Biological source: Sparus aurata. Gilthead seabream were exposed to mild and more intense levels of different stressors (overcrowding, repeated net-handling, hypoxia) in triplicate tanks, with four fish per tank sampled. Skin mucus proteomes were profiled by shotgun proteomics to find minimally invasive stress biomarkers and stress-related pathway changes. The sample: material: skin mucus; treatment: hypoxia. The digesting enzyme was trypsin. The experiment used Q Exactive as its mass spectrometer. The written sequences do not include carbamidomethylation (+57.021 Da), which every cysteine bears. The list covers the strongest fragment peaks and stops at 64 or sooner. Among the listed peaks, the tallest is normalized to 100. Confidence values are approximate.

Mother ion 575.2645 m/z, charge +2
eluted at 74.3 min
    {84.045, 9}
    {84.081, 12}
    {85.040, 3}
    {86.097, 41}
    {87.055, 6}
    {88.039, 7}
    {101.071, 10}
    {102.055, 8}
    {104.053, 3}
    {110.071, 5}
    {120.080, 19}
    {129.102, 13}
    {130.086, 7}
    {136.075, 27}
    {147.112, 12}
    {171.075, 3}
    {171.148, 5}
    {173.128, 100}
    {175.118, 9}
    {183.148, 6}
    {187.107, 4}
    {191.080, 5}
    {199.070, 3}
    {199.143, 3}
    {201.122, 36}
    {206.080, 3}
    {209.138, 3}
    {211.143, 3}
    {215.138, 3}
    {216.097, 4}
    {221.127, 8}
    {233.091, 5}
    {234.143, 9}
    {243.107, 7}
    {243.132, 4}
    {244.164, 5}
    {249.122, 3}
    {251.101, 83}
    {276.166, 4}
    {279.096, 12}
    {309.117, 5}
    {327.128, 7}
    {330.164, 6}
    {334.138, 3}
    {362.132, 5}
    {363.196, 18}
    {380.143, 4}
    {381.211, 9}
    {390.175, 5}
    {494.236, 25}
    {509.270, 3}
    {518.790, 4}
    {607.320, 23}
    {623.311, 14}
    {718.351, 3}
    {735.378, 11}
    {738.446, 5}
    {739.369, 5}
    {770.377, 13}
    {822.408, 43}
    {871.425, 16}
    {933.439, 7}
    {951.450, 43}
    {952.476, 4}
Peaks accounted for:
84.05  imm(Q-17)
84.08  imm(K-17)
87.06  imm(N)
88.04  a(1)
101.07  imm(Q)
120.08  imm(F)
129.10  y(1)-18
130.09  y(1)-17
136.08  imm(Y)
147.11  y(1)
234.14  y(2)
251.10  a(2)
279.10  b(2)
362.13  b(3)-18
363.20  y(3)-18
380.14  b(3)
381.21  y(3)
390.18  internal-FNQ
509.27  y(4)
623.31  y(5)
770.38  y(6)
871.43  y(7)
Match: DYTFNQFSK
Confidence: secure
Modified residues: none
Molecular formula: C53H72N12O17
Error: +0.5 ppm
Intensity explained: 39%
Bonds covered: 7 of 8
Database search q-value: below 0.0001
Taxon: Sparus aurata